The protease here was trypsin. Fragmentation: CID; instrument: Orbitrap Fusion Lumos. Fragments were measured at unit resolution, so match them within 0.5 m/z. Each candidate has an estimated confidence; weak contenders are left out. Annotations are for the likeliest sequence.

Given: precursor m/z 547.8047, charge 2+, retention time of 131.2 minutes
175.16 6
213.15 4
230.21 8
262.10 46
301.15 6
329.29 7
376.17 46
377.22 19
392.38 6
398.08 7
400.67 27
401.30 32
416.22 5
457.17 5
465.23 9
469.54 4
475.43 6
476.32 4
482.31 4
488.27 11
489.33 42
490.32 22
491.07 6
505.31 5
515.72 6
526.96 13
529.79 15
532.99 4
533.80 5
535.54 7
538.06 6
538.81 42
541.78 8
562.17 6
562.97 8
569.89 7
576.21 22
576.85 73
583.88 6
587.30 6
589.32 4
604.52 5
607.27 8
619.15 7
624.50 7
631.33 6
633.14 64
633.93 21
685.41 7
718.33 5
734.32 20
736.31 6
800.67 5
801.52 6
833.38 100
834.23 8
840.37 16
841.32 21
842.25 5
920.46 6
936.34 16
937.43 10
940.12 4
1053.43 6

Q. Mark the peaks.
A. 175.16 (y1) | 262.10 (y2) | 718.33 (y6) | 377.22 (b1) | 734.32 (b4) | 833.38 (b5) | 920.46 (b6) | 587.30 (b3-H2O) | 538.81 (prec-H2O++) | 834.23 (b5 13C)

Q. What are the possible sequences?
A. [TMT6plex]-FVEEVSR
Probability: 98%